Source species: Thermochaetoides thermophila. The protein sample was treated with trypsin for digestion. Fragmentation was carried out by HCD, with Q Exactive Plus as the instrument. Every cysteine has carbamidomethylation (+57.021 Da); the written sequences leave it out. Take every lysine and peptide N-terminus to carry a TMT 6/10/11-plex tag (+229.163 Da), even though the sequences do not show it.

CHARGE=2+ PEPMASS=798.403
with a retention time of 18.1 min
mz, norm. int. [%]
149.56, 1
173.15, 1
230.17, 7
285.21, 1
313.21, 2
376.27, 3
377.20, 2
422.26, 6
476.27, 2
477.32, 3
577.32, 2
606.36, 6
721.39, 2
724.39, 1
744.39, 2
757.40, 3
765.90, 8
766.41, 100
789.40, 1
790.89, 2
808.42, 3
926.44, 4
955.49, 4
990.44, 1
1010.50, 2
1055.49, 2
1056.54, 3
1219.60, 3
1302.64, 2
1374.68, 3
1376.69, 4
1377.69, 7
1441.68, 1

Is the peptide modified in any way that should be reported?
Yes, namely oxidation on M1.

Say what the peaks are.
y1 376.27 | y2 477.32 | y3 606.36 | y4 721.39 | y5 808.42 | y6 955.49 | y7 1056.54 | y8 1219.60 | b1 377.20 | b6 990.44 | b2-CH4SO 476.27 | b3-CH4SO 577.32 | b4-CH4SO 724.39 | b6-CH4SO 926.44 | b7-CH4SO 1055.49 | precursor-CH4SO 2+ 766.41 | precursor-H2O 2+ 789.40 | intact tag 230.17

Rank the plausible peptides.
M(+15.99)YTFSDETK
Conf.: 0.99